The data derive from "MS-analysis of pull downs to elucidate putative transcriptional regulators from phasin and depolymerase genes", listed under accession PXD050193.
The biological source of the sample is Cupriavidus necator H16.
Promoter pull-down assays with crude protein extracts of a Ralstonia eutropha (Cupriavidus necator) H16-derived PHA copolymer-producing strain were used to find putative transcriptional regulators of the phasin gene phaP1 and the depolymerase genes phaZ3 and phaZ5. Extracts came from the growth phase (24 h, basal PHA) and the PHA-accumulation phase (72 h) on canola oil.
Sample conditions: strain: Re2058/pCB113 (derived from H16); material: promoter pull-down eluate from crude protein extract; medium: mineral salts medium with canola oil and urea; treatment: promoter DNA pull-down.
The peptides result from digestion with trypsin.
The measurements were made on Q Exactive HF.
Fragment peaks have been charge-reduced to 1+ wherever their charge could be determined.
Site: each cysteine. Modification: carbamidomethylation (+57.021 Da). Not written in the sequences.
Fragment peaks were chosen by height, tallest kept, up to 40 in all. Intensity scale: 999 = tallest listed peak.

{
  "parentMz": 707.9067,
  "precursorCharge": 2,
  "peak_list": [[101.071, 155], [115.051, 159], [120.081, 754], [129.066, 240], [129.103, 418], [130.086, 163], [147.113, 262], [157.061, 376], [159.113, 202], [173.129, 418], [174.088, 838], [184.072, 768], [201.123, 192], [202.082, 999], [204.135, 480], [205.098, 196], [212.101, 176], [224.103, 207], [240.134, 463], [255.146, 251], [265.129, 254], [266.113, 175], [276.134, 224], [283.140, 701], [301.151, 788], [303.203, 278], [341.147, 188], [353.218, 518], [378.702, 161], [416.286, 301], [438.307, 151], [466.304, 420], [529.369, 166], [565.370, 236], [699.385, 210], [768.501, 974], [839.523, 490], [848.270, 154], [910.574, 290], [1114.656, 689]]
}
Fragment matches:
ion	m/z
b2	202.082
y8	768.501
a2	174.088
b3	301.151
b2-H2O	184.072
imm(F)	120.081
b3-H2O	283.140
y12	1114.656
internal PAAL	353.218
y2	204.135
internal AAP	240.134
internal PAALL	466.304
y1-H2O	129.103
y4	416.286
y10	910.574
y3	303.203
y1	147.113
internal PAALLV	565.370
internal GFA	276.134
precursor-NH3++	699.385
internal GF	205.098
b4-NH3	341.147
y5	529.369
y1-NH3	130.086
Ranked matches:
  NSVGFAAPAALLVGK, high, 99%
Modifications: none
Chemical formula: C65H107N17O18
Monoisotopic mass: 1413.7980 Da
Mass error: +0.6 ppm
Intensity explained: 75%
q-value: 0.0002
From protein: Selenide, water dikinase (selD, Q0K4H9)
Residues: 35-49
Precursor neutral mass: 1413.799 Da